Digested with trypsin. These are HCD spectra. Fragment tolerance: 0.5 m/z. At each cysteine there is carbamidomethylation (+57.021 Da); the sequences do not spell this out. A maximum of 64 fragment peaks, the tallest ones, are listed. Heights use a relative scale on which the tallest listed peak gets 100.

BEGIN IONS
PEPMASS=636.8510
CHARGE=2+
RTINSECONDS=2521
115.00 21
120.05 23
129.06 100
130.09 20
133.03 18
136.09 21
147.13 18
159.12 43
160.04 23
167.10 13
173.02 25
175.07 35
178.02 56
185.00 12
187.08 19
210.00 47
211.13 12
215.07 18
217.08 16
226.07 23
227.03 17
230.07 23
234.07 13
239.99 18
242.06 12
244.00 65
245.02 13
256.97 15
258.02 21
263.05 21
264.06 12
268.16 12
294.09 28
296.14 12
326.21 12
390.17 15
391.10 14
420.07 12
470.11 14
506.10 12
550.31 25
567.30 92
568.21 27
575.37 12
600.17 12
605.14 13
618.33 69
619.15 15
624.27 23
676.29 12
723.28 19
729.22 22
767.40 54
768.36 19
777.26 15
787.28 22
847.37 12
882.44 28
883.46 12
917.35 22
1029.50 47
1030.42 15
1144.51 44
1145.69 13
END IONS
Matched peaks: 175.07 -> y1 | 470.11 -> y4 | 567.30 -> y5 | 767.40 -> y7 | 882.44 -> y8 | 1029.50 -> y9 | 1144.51 -> y10 | 244.00 -> b2 | 391.10 -> b3 | 506.10 -> b4 | 550.31 -> y5-NH3 | 226.07 -> b2-H2O | 120.05 -> F immonium | 568.21 -> y5 isotope | 768.36 -> y7 isotope | 883.46 -> y8 isotope | 1030.42 -> y9 isotope | 1145.69 -> y10 isotope
First choice: KDFDTVPPVVR - 0.99
Molecular formula: C58H93N15O17
Monoisotopic mass: 1271.6874 Da
Mass error: +0.0 ppm
Share of listed intensity explained: 36%
Bonds covered: 7 of 10